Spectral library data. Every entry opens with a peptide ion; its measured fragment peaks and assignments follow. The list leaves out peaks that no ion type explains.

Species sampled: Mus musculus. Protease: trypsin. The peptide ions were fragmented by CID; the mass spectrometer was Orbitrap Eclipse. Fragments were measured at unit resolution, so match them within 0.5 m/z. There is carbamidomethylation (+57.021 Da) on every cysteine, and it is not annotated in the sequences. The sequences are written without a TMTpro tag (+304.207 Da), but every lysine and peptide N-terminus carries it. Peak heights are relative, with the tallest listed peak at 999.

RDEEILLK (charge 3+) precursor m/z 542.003
353.2 218 b3 2+
417.7 737 b4 2+
451.3 999 y1
474.4 464 b5 2+
530.9 956 b6 2+
564.6 766 y2
587.4 610 b7 2+
677.6 378 y3
790.6 184 y4
817.4 196 b4-NH3
919.6 150 y5
947.5 95 b5
1060.5 140 b6
1173.6 99 b7
ID confidence: firm, 99%

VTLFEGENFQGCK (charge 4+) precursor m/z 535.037
306.2 112 y2 2+
334.8 199 y3 2+
383.4 339 b4 2+
398.9 91 y4 2+
404.2 36 b1
448.0 435 b5 2+
451.4 318 y1
452.4 74 y1 iso1
472.3 86 y5 2+
476.4 131 b6 2+
505.4 54 b2
594.0 109 y7 2+
598.1 47 b8 2+
611.4 61 y2
618.6 762 b3
622.5 999 y8 2+
668.5 198 y3
669.6 46 y3 iso1
671.6 167 b9 2+
678.1 89 y9-H2O 2+
687.1 580 y9 2+
735.5 41 b10 2+
760.3 102 y10 2+
764.1 95 b11 2+
765.5 233 b4
766.6 63 b4 iso1
894.6 47 b5
ID confidence: firm, 99%